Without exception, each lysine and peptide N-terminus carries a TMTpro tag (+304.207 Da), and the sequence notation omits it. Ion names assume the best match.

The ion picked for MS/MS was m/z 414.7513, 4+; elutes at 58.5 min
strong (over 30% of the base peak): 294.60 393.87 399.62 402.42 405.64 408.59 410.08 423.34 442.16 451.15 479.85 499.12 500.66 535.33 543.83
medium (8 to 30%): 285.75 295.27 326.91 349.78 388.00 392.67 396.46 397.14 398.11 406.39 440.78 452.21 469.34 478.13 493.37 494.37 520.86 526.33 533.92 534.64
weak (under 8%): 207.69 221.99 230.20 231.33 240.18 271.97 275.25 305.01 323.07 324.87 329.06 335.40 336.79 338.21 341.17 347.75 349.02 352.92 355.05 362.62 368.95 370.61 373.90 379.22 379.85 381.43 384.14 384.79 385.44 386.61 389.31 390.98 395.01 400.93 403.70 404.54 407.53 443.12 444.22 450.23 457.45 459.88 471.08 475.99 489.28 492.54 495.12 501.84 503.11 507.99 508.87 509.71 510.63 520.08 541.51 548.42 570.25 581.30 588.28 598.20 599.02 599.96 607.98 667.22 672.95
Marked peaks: 285.75 -> b2²⁺; 349.78 -> b3²⁺; 423.34 -> y5²⁺; 440.78 -> b5-H2O²⁺; 442.16 -> b1; 443.12 -> b1 iso1; 451.15 -> y1; 452.21 -> y1 iso1; 469.34 -> b6-H2O²⁺; 478.13 -> b6²⁺; 479.85 -> y6²⁺; 543.83 -> y7²⁺
Rank 1: HQQLSGLHK
Reliability: very strong
Theoretical neutral mass: 1654.9764 Da; Error: -0.2 ppm; Bonds covered: 6 of 8; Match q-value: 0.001; Source protein: RNA-binding protein 10 (RBM10, P98175)

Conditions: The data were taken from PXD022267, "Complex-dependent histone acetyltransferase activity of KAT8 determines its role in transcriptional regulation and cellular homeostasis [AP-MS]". In terms of species, the sample is from Homo sapiens. Digestion protease: trypsin. Instrument = Orbitrap Fusion Lumos; fragmentation = CID. Low-resolution MS/MS; allow 0.5 m/z on fragment masses.